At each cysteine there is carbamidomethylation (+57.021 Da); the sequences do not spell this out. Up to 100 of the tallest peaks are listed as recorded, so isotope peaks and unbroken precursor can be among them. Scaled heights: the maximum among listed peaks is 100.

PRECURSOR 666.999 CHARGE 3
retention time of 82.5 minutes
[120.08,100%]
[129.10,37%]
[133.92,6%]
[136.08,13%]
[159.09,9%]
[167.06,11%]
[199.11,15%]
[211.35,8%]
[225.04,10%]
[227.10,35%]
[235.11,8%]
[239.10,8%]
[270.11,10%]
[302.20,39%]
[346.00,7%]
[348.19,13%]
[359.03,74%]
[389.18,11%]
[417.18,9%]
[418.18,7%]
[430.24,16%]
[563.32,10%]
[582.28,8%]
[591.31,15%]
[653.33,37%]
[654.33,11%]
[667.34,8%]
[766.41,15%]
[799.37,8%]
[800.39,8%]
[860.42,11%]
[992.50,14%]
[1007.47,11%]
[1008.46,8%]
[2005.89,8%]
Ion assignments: 348.19 (y3 +SNK) | 582.28 (y5 +SF) | 653.33 (y6 +A) | 766.41 (y7 +I) | 992.50 (y9 +PE) | 591.31 (b5) | 860.42 (b8 +PGD) | 1007.47 (b9 +F) | 129.10 (y1-H2O) | 389.18 (b3-H2O) | 199.11 (int PE-CO) | 227.10 (int PE) | 235.11 (int SF) | 270.11 (int PGD) | 417.18 (int PGDF) | 120.08 (immonium F) | 136.08 (immonium Y) | 654.33 (y6 isotope)
ID: KYDLAPGDFPEIASFSNK (fairly high, 90%)
Elemental formula: C92H135N21O29 | Theoretical neutral mass: 1997.9735 Da | Source protein: Calmodulin (PHATRDRAFT_30394, B7GAU1) | Taxon: Phaeodactylum tricornutum | Stretches of unproven order: K1-A5, P6-D8, P10-E11, S14-F15, S16-K18

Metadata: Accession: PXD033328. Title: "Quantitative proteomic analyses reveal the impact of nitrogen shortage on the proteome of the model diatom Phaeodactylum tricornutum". Sample organism: Phaeodactylum tricornutum. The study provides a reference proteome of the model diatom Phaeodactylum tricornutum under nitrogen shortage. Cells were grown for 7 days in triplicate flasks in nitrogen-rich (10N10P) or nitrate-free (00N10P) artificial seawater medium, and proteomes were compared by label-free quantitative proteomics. Recorded for this sample: strain: Pt1 CCMP2561; material: cells; time: 7 days. The peptides come from proteins digested with trypsin. Acquired on Q Exactive HF with HCD.